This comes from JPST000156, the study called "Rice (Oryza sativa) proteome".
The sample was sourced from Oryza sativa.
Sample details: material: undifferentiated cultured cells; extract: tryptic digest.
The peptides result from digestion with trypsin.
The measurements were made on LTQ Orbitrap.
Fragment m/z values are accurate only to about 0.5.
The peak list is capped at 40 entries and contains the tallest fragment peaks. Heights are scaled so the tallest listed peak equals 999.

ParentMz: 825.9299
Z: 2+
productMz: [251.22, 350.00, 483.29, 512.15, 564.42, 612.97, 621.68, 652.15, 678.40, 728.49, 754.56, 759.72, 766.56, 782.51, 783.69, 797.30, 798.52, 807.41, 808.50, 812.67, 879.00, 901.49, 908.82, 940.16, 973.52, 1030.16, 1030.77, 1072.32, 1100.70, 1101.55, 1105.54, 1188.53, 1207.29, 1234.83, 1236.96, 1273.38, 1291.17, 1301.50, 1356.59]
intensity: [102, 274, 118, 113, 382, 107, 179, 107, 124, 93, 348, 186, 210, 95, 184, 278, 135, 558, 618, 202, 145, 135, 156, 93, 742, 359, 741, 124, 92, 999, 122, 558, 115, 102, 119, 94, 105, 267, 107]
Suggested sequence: YWLSAGPGDFLLSPK
How sure: probable
Modified residues: none | Elemental formula: C80H115N17O21 | Theoretical neutral mass: 1649.8453 Da | Mass error: -0.1 ppm | Share of listed intensity explained: 39% | Backbone bonds with an ion: 5 of 14 | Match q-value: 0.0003 | Measured neutral mass: 1649.845 Da | Residues the ladder does not order: Y1-W2, P7-K15
Peak identities: b2 = 350.00, b6 = 678.40, y9 = 973.52, y10 = 1030.77, y11 = 1101.55, y12 = 1188.53, y13 = 1301.50